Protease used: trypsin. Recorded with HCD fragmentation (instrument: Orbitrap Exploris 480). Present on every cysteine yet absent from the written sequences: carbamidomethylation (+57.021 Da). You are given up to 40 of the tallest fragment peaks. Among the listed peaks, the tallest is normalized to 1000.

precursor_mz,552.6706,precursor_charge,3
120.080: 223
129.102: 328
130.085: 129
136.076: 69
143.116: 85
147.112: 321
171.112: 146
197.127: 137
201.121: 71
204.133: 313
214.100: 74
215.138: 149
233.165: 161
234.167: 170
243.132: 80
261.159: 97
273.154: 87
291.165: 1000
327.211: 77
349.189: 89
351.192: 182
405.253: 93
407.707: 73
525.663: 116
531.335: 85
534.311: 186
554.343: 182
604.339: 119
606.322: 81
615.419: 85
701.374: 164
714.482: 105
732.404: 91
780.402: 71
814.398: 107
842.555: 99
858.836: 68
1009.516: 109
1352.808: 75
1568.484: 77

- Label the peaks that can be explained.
  147.112 -> y1, 615.419 -> y5, 714.482 -> y6, 842.555 -> y7, 327.211 -> b3, 554.343 -> b5, 701.374 -> b6, 351.192 -> b6^2, 129.102 -> y1-18, 130.085 -> y1-17, 531.335 -> precursor-64^3

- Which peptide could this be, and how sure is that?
  RAVINM[Oxidation]LQVNILKK
P(correct): 99%
Also possible: -

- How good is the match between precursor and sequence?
  Calculation gives m/z 552.6712, hence an error of -1.0 ppm.

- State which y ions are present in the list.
  y1, y5, y6 and y7.

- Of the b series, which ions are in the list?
  b3, b5 and b6.